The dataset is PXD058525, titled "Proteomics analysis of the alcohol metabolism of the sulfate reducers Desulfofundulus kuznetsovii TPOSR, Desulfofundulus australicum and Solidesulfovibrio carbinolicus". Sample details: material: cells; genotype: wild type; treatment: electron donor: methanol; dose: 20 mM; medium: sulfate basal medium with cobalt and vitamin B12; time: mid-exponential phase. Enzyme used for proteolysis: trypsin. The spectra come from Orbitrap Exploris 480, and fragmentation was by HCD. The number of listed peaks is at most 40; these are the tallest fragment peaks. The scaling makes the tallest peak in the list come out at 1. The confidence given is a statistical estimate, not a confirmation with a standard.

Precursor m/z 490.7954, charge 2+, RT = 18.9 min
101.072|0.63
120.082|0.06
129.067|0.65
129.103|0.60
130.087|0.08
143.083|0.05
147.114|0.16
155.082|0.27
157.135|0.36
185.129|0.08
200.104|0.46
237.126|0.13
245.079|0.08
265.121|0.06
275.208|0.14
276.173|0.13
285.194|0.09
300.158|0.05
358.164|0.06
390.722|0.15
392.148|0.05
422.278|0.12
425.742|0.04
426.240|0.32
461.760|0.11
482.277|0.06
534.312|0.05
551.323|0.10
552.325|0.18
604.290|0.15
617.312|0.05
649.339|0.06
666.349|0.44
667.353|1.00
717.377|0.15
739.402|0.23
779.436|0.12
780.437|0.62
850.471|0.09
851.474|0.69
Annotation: 120.082 imm. F, 129.103 y1-H2O, 130.087 y1-NH3, 147.114 y1, 482.277 precursor-NH3²⁺, 739.402 y7
Likeliest peptide: KLSGLFTSK (high)
Molecular formula: C45H77N11O13; Monoisotopic mass: 979.5702 Da; Mass error: +6.1 ppm; Share of listed intensity explained: 13%; Cleavages seen: 2 of 8; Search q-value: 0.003; Residues the ladder does not order: K1-L2, S3-S8